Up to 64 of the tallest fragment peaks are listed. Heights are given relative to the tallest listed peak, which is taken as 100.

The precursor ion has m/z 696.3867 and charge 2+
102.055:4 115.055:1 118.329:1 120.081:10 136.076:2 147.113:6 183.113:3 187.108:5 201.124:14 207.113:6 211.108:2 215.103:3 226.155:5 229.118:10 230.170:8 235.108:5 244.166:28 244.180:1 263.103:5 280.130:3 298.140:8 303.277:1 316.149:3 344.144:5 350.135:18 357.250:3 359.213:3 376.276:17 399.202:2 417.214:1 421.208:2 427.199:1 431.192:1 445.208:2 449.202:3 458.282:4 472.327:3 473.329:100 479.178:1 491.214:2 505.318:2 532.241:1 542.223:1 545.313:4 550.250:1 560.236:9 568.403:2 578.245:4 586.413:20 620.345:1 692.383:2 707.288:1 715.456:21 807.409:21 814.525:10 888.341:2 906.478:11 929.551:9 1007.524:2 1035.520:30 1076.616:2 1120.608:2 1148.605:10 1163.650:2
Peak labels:
102.06,a1
120.08,F immonium
187.11,VS internal
201.12,a2
207.11,SF-CO internal
211.11,b2-H2O
215.10,DV internal
229.12,b2
230.17,intact tag
235.11,SF internal
263.10,FD internal
298.14,b3-H2O
316.15,b3
344.14,DVE internal
350.14,SFD internal
376.28,y1
445.21,b4-H2O
449.20,VSFD internal
473.33,y2
491.21,FDVE internal
550.25,a5
560.24,b5-H2O
568.40,y3-H2O
578.25,b5
586.41,y3
715.46,y4
814.53,y5
929.55,y6
1076.62,y7
1163.65,y8
Ranked matches:
- EVSFDVELPK(+229.16) - 0.99
Chemical formula: C61[13C]4H103N12[15N]O20 | Monoisotopic mass: 1390.7547 Da | Error: +3.0 ppm | Backbone bonds with an ion: 8 of 9 | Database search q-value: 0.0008 | Species: Mus musculus | Observed mass: 1390.759 Da | Order not shown by the fragments: E1-V2

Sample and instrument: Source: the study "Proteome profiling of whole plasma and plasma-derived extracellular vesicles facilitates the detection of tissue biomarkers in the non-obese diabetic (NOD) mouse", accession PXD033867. Source organism: Mus musculus. Plasma depleted of albumin, transferrin and IgG, TMT 10-plex labelled, peptides fractionated by HiRIEF (IPG 3-10), then LC-MS/MS on Q Exactive HF. Sample details: strain: NOD; fraction: HiRIEF fraction 01. Digestion protease: trypsin. The measurements used Q Exactive HF as the mass spectrometer and HCD for fragmentation.